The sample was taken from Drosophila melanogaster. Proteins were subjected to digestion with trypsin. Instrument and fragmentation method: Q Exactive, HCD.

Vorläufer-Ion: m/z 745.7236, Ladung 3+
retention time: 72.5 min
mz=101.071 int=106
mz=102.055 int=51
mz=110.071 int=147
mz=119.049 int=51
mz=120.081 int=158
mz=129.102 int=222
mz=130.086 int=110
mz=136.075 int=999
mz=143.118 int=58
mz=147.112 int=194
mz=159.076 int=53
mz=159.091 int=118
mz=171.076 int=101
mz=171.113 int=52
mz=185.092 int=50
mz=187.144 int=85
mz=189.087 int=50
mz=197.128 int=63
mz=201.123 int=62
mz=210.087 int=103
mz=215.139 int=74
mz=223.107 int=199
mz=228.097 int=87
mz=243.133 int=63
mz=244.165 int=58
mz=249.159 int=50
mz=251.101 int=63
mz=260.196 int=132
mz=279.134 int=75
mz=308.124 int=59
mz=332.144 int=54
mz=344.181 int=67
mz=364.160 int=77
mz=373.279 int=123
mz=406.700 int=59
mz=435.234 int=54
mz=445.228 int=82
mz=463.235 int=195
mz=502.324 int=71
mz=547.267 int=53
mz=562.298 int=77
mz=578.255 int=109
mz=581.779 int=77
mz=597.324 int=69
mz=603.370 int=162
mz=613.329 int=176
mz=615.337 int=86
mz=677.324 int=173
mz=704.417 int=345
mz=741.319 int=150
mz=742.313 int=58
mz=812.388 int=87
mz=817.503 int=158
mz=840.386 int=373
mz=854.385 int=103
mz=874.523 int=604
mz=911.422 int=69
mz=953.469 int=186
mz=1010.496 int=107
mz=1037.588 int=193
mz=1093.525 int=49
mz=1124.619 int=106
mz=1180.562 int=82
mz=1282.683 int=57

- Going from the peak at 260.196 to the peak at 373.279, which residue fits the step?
  The spacing of 113.083 matches leucine or isoleucine (L/I), whose residue mass is 113.084.

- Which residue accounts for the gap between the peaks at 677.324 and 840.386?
  The gap equals 163.062 and corresponds to tyrosine (Y), which has a residue mass of 163.063.

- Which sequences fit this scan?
  VPEHVDYIGTSYGLTTELLK
Match confidence: 0.99
Competing matches: none

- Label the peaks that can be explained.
  136.075	Y immonium
874.523	y8
840.386	b7
704.417	y6
129.102	y1-H2O
223.107	int SY-CO
147.112	y1
1037.588	y9
953.469	b8
677.324	b6
603.370	y5
817.503	y7
741.319	int PEHVDY
110.071	H immonium
260.196	y2
373.279	y3
130.086	y1-NH3
578.255	int PEHVD
1010.496	b9
1124.619	y10
171.076	int TS-H2O
812.388	a7
187.144	y3 2+
445.228	int LTTE
1180.562	b11-H2O
364.160	int PEH
562.298	b5
215.139	int LT
502.324	y4
344.181	int TEL
251.101	int SY
243.133	int EL
197.128	b2
308.124	int SYG
143.118	int IG-CO
1282.683	y12
332.144	int TTE
159.076	int GT
547.267	b10-H2O 2+
171.113	int IG
102.055	E immonium
189.087	int TS
1093.525	b10-H2O

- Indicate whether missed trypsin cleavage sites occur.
  Zero.